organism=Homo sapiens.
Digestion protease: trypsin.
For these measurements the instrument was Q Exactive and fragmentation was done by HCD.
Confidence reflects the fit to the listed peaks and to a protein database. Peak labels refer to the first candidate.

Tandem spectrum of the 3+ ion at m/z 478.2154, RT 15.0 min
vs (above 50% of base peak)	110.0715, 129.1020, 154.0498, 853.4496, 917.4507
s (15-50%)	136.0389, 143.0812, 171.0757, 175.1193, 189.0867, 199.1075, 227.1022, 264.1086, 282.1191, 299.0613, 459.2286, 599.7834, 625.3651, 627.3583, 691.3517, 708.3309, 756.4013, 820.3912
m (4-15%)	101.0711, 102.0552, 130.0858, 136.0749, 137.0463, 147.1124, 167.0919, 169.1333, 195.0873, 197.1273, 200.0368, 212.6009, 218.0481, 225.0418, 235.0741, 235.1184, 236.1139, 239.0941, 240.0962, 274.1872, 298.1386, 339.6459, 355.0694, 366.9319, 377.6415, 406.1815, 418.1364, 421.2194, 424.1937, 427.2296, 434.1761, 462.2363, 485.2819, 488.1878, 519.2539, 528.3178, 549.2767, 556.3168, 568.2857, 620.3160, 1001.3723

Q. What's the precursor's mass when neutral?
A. 1431.624 Da, obtained as 3 × (m/z − 1.00728).

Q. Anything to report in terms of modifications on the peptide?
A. Yes, as follows: oxidation on M2 and oxidation on M11.

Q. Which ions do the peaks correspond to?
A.
101.07 imm. Q
102.06 imm. E
110.07 imm. H
171.08 b2-CH4SO
175.12 y1
235.07 b2
264.11 internal-SGH-H2O
274.19 y2
282.12 internal-SGH
298.14 internal-PEA
421.22 y3
427.23 y8-CH4SO^2+
459.23 y8^2+
485.28 y4-CH4SO
549.28 y4
556.32 y5-CH4SO
599.78 y11^2+
620.32 y5
627.36 y6-CH4SO
691.35 y6
756.40 y7-CH4SO
820.39 y7
853.45 y8-CH4SO
917.45 y8

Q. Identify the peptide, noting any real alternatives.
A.
1. SM(+15.99)SGHPEAAQM(+15.99)VR	almost certain

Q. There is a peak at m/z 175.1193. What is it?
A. Peak at m/z 175.1193, assigned y1: the last residue (R), charge 1+.